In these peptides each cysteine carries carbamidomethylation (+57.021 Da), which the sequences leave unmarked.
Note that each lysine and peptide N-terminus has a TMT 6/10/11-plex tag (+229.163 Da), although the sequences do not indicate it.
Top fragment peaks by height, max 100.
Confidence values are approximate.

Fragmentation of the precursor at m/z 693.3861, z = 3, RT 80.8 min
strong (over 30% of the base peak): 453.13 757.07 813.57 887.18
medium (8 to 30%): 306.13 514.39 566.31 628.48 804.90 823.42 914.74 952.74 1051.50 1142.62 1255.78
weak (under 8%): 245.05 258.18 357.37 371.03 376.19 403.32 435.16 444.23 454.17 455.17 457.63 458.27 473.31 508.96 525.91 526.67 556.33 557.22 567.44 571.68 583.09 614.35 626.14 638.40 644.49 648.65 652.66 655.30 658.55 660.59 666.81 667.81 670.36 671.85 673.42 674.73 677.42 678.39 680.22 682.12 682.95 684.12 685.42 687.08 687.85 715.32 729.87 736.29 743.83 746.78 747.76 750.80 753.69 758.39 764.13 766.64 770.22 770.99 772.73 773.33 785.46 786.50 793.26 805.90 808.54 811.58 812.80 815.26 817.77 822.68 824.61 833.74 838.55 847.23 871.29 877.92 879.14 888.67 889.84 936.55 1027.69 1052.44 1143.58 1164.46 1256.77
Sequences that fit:
* TLLLDELDIQELFMR (confidence 0.99)
Chemical formula: C91[13C]4H157N20[15N]O28S
Theoretical neutral mass: 2077.1332 Da
Precursor error: +1.6 ppm
Explained intensity: 73%
Backbone bonds with an ion: 9 of 14
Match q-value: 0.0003
Taxon: Homo sapiens
Ions assigned: 306.13 -> y2 +MR, 453.13 -> y3 +F, 566.31 -> y4 +L, 823.42 -> y6 +QE, 936.55 -> y7 +I, 1051.50 -> y8 +D, 670.36 -> b4, 785.46 -> b5 +D, 1027.69 -> b7 +EL, 514.39 -> b7++, 1142.62 -> b8 +D, 1255.78 -> b9 +I, 628.48 -> b9++, 757.07 -> b11++ +QE, 813.57 -> b12++ +L, 887.18 -> b13++ +F, 952.74 -> b14++ +M, 677.42 -> y5-H2O, 804.90 -> b12-H2O++ or b12-NH3++, 454.17 -> y3 iso1, 567.44 -> y4 iso1, 786.50 -> b5 iso1, 824.61 -> y6 iso1, 1052.44 -> y8 iso1, 1143.58 -> b8 iso1, 1256.77 -> b9 iso1

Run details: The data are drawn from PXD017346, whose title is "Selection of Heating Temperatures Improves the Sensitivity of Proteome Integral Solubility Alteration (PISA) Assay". In terms of species, the sample is from Homo sapiens. Conditions of this sample: material: cell line lysate. Protein digestion was performed with trypsin. Instrument: Orbitrap Fusion (fragmentation by CID). Fragment m/z values are accurate only to about 0.5.